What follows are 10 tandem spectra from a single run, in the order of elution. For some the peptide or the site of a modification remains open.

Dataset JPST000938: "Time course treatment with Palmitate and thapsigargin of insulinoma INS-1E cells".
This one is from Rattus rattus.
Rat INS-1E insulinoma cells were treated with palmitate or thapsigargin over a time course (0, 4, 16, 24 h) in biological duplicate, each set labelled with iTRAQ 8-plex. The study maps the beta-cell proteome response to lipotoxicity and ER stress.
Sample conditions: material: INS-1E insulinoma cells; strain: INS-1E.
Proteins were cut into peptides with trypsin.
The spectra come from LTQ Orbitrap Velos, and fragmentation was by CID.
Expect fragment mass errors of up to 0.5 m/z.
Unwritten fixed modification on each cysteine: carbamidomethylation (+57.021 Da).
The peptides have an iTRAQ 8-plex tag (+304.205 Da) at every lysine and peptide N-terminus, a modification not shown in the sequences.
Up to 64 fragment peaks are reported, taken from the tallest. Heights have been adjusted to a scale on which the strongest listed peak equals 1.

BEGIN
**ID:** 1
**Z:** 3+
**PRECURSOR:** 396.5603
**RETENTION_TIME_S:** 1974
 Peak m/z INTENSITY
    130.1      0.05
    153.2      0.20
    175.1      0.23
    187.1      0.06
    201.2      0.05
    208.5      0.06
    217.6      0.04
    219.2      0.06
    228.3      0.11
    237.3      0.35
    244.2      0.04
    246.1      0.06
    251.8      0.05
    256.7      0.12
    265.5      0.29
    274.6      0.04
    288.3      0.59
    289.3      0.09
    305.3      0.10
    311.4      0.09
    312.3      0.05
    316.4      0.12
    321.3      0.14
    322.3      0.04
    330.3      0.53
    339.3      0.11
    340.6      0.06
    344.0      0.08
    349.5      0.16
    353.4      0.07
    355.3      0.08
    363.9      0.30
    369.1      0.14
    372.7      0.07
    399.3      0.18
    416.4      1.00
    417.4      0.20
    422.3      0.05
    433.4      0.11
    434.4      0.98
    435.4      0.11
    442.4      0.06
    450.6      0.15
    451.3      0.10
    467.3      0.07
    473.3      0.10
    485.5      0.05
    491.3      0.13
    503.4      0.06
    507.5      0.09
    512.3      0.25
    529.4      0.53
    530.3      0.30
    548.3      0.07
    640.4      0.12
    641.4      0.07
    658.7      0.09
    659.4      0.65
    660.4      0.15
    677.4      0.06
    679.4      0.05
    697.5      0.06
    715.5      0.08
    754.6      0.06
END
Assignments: 175.1 -> y1, 265.5 -> y4^2, 288.3 -> y2, 330.3 -> b4^2, 349.5 -> y6^2, 416.4 -> y3, 417.4 -> y3 13C, 434.4 -> b1, 435.4 -> b1 13C, 473.3 -> b2-18, 491.3 -> b2, 507.5 -> b7^2, 529.4 -> y4, 548.3 -> b3, 640.4 -> y5, 659.4 -> b4, 660.4 -> b4 13C, 679.4 -> y6-18, 697.5 -> y6
Possible sequences:
  EGGE[-18.0106]LQLR - probable, 90%
Formula: C44[13C]7H86N15[15N]O16
Calculated mass: 1186.6613 Da
Error: -1.9 ppm
Matched intensity: 57%
Cleavages seen: 7 of 7

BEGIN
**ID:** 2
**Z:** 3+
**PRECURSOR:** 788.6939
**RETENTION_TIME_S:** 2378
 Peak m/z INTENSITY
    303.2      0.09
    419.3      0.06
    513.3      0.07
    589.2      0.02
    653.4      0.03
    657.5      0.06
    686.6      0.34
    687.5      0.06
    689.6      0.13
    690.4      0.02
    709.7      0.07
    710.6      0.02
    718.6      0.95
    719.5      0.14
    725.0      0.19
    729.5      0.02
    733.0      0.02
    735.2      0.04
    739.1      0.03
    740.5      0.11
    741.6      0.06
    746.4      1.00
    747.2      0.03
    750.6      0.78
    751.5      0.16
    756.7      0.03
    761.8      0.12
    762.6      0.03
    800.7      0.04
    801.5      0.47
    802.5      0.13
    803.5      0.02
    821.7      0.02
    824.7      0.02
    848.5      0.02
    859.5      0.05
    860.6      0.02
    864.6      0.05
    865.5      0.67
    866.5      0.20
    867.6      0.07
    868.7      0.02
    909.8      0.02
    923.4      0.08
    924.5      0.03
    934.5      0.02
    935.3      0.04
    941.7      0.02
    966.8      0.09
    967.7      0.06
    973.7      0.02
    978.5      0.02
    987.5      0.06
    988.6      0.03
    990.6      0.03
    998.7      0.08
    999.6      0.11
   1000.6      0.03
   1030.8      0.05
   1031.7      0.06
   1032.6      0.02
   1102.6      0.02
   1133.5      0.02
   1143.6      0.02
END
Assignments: 303.2 -> y2, 419.3 -> b1, 653.4 -> b3, 689.6 -> b9^2, 750.6 -> y11^2, 865.5 -> b5, 866.5 -> b5 13C, 966.8 -> b13^2, 978.5 -> b6, 987.5 -> y7, 988.6 -> y7 13C, 1031.7 -> b14^2, 1102.6 -> y8
Possible sequences:
  NM[+15.9949]SPDLRQDFNM[+31.9898]MEQR - uncertain, 50%
  NM[+15.9949]SPDLRQDFNMM[+31.9898]EQR - outside chance, 30%
  NMSP[+15.9949]DLRQDFNM[+31.9898]MEQR - outside chance, 5%
Protein: Gamma-adducin (Add3, Q62847)
Protein positions: 40-55

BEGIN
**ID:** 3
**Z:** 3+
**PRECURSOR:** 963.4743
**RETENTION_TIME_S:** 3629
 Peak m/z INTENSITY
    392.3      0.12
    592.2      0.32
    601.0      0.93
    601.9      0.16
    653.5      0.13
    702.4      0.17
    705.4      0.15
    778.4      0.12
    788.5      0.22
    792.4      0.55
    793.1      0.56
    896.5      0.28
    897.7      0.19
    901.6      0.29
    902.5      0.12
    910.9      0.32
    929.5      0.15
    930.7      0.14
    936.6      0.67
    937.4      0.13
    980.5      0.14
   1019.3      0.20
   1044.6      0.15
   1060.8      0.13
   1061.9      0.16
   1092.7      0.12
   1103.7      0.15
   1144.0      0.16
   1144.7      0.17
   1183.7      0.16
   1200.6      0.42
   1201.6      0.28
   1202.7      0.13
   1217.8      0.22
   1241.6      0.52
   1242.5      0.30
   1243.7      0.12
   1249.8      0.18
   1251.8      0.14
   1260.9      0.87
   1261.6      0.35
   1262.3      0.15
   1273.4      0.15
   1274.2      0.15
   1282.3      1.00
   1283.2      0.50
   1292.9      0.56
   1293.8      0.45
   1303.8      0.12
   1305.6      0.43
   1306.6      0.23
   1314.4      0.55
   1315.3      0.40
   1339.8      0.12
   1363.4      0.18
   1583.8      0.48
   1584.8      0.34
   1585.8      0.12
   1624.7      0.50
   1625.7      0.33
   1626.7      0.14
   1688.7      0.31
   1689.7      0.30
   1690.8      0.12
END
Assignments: 392.3 -> b1, 592.2 -> y6, 601.0 -> b7^2, 653.5 -> y13^2, 702.4 -> b3, 705.4 -> y7, 792.4 -> b11^2, 929.5 -> b5, 980.5 -> y19^2, 1019.3 -> b16^2, 1092.7 -> b17^2, 1200.6 -> b7, 1201.6 -> b7 13C, 1305.6 -> y13, 1306.6 -> y13 13C, 1314.4 -> b22^2, 1583.8 -> b11, 1584.8 -> b11 13C, 1688.7 -> y17, 1689.7 -> y17 13C
Possible sequences:
  SFYLNRDPTGQPGGELM[+15.9949]LGGTDSR - favoured, 75%
  SFYLNRDPTGQP[+15.9949]GGELMLGGTDSR - outside chance, 10%
Protein: Cathepsin D (Ctsd, P24268)
Protein positions: 225-248

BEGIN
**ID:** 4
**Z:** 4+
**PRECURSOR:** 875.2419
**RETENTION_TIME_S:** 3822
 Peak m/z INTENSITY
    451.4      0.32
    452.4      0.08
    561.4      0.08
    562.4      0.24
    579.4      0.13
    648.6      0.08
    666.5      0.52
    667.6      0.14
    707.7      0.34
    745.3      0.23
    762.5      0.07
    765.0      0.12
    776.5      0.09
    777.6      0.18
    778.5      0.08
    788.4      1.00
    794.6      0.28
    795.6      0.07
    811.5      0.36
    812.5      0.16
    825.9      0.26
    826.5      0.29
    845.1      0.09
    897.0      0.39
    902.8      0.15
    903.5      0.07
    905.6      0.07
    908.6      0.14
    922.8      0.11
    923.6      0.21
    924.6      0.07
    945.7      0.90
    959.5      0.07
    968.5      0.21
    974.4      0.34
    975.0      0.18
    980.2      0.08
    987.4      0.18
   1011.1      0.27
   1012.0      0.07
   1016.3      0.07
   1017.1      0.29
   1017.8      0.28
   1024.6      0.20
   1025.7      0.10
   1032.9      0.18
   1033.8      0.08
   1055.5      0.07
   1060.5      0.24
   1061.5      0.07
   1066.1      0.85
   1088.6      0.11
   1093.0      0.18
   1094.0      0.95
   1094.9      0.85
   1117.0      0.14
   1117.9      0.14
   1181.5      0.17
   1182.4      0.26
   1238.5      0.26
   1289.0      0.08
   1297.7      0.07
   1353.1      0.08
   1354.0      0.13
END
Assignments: 451.4 -> y1, 452.4 -> y1 13C, 707.7 -> y9^2, 826.5 -> b9^2, 903.5 -> b5, 923.6 -> y10^2, 1024.6 -> y6, 1025.7 -> y6 13C, 1238.5 -> y13-18^2, 1289.0 -> y14-18^2, 1297.7 -> y14^2
Possible sequences:
  EEVQLTSKQKEM[+15.9949]LQAQMDK isolated at M+1 - favoured, 75%
  EEVQLTSKQKEMLQAQM[+15.9949]DK isolated at M+1 - outside chance, 20%

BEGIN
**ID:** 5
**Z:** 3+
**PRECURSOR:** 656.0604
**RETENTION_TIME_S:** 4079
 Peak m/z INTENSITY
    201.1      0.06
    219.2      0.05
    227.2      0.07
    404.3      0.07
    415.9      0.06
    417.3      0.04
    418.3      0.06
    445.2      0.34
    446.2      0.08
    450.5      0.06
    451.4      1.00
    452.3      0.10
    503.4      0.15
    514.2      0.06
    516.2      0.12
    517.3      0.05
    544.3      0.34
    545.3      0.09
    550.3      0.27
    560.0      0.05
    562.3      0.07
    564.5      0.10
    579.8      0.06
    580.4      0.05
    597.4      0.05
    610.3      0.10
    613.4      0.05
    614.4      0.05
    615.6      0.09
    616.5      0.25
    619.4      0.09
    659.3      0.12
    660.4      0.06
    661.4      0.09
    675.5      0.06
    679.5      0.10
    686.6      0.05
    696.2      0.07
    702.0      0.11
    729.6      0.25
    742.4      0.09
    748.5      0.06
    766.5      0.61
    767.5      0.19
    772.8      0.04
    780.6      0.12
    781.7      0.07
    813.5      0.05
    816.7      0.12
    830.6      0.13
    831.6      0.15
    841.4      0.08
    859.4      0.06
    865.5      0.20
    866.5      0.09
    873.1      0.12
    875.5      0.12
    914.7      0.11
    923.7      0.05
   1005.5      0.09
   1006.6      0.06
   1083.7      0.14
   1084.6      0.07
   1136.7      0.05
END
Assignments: 404.3 -> b1, 451.4 -> y1, 452.3 -> y1 13C, 503.4 -> b2, 550.3 -> b8^2, 560.0 -> y8-18^2, 564.5 -> y2, 616.5 -> b3, 619.4 -> y9^2, 679.5 -> y3, 702.0 -> b11^2, 729.6 -> b4, 780.6 -> y4, 781.7 -> y4 13C, 830.6 -> b5, 1136.7 -> y8
Possible sequences:
  VVLLTGET[-18.0106]STDLK - uncertain, 60%
  VVLLTGE[-18.0106]TSTDLK - outside chance, 20%
  VVLLTGETS[-18.0106]TDLK - outside chance, 5%
  none of these - outside chance, 15%
Protein: U5 small nuclear ribonucleoprotein 200 kDa helicase (Snrnp200, F1LNJ2)
Protein positions: 1408-1420

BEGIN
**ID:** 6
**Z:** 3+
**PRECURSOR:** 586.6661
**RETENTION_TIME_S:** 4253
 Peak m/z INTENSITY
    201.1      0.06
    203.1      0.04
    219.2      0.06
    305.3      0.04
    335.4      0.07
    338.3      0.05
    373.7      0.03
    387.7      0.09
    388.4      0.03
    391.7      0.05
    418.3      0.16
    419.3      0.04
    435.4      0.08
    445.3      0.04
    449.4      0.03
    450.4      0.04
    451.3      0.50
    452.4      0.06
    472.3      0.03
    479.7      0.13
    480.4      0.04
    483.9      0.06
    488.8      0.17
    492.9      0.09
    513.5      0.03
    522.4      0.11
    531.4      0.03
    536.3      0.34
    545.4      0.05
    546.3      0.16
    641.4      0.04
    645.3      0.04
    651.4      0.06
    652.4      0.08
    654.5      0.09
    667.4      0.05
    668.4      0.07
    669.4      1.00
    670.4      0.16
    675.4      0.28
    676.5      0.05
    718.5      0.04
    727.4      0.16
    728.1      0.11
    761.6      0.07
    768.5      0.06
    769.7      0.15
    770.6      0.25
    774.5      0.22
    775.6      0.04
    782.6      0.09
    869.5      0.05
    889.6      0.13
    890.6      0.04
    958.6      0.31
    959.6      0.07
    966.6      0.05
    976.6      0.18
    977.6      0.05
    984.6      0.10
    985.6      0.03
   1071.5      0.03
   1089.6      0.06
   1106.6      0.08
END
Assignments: 387.7 -> b4^2, 418.3 -> b1, 419.3 -> b1 13C, 435.4 -> y4^2, 445.3 -> b5^2, 451.3 -> y1, 452.4 -> y1 13C, 479.7 -> b6-18^2, 488.8 -> b6^2, 492.9 -> y5^2, 536.3 -> b7-18^2, 545.4 -> b7^2, 546.3 -> b2, 645.3 -> b8-18^2, 651.4 -> y2-18, 652.4 -> y2-17, 654.5 -> b8^2, 669.4 -> y2, 670.4 -> y2 13C, 675.4 -> b3, 676.5 -> b3 13C, 774.5 -> b4, 775.6 -> b4 13C, 782.6 -> y3, 869.5 -> y4, 889.6 -> b5, 890.6 -> b5 13C, 958.6 -> b6-18, 966.6 -> y5-18, 976.6 -> b6, 977.6 -> b6 13C, 984.6 -> y5, 985.6 -> y5 13C, 1089.6 -> b7
Possible sequences:
  LQEVDSLW[+31.9898]K - probable, 90%
Formula: C65[13C]14H128N18[15N]2O24
Calculated mass: 1756.9821 Da
Error: -3.2 ppm
Matched intensity: 72%
Cleavages seen: 8 of 8
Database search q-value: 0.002
Protein: Nucleolar protein 58 (Nop58, Q9QZ86)
Protein positions: 22-30

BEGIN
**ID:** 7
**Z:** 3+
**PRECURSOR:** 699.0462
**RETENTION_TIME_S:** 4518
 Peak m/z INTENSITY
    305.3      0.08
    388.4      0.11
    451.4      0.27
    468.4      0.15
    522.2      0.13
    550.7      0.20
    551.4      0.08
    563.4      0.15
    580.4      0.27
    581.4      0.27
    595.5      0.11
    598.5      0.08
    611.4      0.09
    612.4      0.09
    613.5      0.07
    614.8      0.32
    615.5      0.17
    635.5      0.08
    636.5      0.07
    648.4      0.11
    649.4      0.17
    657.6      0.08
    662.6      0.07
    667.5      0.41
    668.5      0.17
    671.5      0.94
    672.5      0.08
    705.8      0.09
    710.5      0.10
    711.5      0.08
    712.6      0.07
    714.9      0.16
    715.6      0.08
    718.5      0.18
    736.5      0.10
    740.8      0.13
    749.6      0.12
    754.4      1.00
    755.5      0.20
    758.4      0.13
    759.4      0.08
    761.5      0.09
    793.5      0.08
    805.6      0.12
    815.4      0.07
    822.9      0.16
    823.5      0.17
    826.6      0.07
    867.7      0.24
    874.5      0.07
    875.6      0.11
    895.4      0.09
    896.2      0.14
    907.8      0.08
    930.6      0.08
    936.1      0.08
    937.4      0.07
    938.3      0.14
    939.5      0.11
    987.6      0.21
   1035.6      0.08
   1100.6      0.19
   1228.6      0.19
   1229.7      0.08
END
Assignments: 451.4 -> y1, 468.4 -> b1, 563.4 -> b2-18, 580.4 -> y2-18, 581.4 -> b2, 598.5 -> y2, 614.8 -> b8^2, 649.4 -> y3-18, 662.6 -> b9-18^2, 667.5 -> y3, 671.5 -> b9^2, 736.5 -> y4-18, 754.4 -> y4, 755.5 -> y4 13C, 815.4 -> b4, 867.7 -> y5, 930.6 -> b5, 987.6 -> b6, 1100.6 -> b7, 1228.6 -> b8, 1229.7 -> b8 13C
Possible sequences:
  YLSM[+15.9949]DGLQISS[-18.0106]FK - probable, 85%
  none of these - outside chance, 15%
Formula: C81[13C]14H151N21[15N]2O27S
Calculated mass: 2094.1281 Da
Error: -5.4 ppm
Matched intensity: 54%
Cleavages seen: 11 of 12
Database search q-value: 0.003
Protein: Galectin-2 (Lgals2, Q9Z144)
Protein positions: 116-128

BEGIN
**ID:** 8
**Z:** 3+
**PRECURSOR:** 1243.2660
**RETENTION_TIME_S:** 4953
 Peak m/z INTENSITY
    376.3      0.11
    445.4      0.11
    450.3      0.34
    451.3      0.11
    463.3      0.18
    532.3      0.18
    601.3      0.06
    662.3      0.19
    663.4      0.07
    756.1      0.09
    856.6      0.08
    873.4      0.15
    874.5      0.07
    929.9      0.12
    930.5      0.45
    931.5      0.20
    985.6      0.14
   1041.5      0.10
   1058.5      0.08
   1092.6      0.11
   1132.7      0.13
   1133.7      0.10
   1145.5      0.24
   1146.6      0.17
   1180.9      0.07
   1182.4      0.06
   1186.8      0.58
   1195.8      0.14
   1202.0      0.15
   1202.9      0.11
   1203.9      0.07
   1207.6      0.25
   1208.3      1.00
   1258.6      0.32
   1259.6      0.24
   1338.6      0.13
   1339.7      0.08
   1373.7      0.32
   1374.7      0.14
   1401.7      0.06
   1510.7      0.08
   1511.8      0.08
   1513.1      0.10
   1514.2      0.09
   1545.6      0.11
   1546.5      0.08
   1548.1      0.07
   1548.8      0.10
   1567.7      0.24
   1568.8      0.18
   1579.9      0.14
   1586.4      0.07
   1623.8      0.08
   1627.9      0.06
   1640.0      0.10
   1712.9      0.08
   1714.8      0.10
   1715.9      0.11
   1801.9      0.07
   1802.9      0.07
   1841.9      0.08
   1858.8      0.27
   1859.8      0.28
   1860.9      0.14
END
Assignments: 376.3 -> b1, 450.3 -> y3, 451.3 -> y3 13C, 463.3 -> b2, 601.3 -> y16^3, 662.3 -> y5, 663.4 -> y5 13C, 756.1 -> y13^2, 873.4 -> y7, 874.5 -> y7 13C, 929.9 -> y17^2, 930.5 -> y8, 931.5 -> y8 13C, 1041.5 -> y9-17, 1058.5 -> y9, 1092.6 -> b7, 1145.5 -> y10, 1146.6 -> y10 13C, 1186.8 -> y22-18^2, 1195.8 -> y22^2, 1258.6 -> y11, 1259.6 -> y11 13C, 1338.6 -> b9, 1339.7 -> b9 13C, 1373.7 -> y12, 1374.7 -> y12 13C, 1510.7 -> y13, 1511.8 -> y13 13C, 1567.7 -> y14, 1568.8 -> y14 13C, 1627.9 -> a12, 1640.0 -> b28^2, 1714.8 -> y15, 1715.9 -> y15 13C, 1801.9 -> y16, 1802.9 -> y16 13C, 1858.8 -> y17, 1859.8 -> y17 13C
Possible sequences:
  ASCP[+15.9949]NLEFVGLM[+15.9949]TIGSFGHDLSQGPNPDFQR - favoured, 70%
  none of these - outside chance, 30%

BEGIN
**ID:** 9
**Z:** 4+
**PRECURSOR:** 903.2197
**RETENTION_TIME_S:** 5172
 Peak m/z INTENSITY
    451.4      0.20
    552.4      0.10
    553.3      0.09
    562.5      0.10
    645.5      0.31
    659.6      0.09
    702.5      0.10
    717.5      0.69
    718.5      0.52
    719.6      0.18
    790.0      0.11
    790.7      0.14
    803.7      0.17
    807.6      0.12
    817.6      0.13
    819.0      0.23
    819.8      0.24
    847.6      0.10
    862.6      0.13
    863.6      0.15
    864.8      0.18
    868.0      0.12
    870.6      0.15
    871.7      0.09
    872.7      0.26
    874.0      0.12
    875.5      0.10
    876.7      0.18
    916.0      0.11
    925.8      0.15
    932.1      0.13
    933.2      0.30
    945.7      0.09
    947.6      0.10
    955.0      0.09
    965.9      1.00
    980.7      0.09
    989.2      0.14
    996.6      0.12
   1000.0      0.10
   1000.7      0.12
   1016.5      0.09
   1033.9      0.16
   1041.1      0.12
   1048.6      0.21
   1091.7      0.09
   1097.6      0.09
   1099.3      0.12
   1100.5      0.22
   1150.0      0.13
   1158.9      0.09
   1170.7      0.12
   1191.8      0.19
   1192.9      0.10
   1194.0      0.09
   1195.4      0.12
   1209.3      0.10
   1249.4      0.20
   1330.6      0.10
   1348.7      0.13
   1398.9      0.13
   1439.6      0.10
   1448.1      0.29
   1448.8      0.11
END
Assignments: 451.4 -> y1, 803.7 -> b5, 819.8 -> y5, 876.7 -> y6, 965.9 -> b16-18^2, 1048.6 -> y8
Possible sequences:
  LGNDVISQDPSSPVM[+15.9949]SNTERLDGGATVPK isolated at M+1 - outside chance, 30%
  LGNDVISQDPSSPVM[+15.9949]SN[+0.9840]TERLDGGATVPK - outside chance, 25%
  none of these - uncertain, 45%

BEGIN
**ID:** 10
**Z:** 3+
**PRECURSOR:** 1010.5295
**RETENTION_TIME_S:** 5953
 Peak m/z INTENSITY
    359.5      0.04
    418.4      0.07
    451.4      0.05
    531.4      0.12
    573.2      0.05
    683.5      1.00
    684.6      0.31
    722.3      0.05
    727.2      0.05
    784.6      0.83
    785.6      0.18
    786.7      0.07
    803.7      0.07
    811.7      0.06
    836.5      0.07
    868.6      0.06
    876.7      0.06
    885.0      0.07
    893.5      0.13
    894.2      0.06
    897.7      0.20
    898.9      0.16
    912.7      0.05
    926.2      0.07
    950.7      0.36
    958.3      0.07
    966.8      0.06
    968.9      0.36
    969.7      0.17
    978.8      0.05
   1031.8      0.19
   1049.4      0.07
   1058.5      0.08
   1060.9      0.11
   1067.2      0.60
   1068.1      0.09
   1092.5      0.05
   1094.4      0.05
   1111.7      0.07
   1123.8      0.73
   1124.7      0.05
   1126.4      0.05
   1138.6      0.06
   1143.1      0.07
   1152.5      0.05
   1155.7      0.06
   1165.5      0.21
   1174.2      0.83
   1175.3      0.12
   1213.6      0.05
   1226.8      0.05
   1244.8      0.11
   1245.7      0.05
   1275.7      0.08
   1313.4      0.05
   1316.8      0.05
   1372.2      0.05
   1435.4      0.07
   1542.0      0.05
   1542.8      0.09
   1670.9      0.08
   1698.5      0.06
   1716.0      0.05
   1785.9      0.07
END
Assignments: 418.4 -> b1, 531.4 -> b2, 683.5 -> y6, 684.6 -> y6 13C, 784.6 -> y7, 785.6 -> y7 13C, 803.7 -> b5, 893.5 -> b13^2, 897.7 -> y8, 950.7 -> b6, 968.9 -> y9, 969.7 -> y9 13C, 1031.8 -> b15^2 or y18-18^2, 1067.2 -> b16^2, 1123.8 -> b17^2, 1155.7 -> y20-18^2, 1174.2 -> b18^2, 1226.8 -> y11-18, 1244.8 -> y11, 1245.7 -> y11 13C, 1542.8 -> b11, 1670.9 -> b12, 1785.9 -> b13
Possible sequences:
  ILGNTFGM[+31.9898]CVLQDFEALTPNLLAR - favoured, 75%
  none of these - outside chance, 25%